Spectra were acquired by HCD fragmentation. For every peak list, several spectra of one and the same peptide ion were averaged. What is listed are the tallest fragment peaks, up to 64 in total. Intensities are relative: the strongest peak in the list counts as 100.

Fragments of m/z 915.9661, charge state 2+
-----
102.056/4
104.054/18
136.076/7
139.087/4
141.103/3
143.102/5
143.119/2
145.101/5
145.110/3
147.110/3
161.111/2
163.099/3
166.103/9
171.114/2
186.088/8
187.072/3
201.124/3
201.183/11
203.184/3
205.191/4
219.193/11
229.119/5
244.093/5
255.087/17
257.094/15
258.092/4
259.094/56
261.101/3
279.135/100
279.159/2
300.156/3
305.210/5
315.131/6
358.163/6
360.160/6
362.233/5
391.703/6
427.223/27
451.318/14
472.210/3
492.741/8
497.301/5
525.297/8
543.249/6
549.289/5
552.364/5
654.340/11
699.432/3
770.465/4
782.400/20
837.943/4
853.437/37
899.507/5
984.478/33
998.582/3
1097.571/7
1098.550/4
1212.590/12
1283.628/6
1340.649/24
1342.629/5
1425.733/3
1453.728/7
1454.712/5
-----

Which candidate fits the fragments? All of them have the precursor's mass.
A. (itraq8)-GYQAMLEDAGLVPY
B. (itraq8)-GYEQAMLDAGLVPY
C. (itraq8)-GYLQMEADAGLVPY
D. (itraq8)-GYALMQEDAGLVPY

Answer: B
b and y ions with a match: 8 for A, 12 for B, 8 for C and 8 for D.

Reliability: secure
Ions assigned: y2 at 279.135; b1 at 362.233; b2 at 525.297; b3 at 654.340; b4 at 782.400; b5 at 853.437; b6 at 984.478; b7 at 1097.571; b8 at 1212.590; b9 at 1283.628; b10 at 1340.649; b11 at 1453.728; a2 at 497.301; a11 at 1425.733; int. GL-CO at 143.119; int. GL at 171.114; int. DA at 187.072; int. LD-CO at 201.124; int. LD at 229.119; int. DAG at 244.093; int. LDA at 300.156; int. MLD at 360.160; imm. E at 102.056; imm. M at 104.054; imm. Y at 136.076; cleaved tag at 305.210; b11 M+1 at 1454.712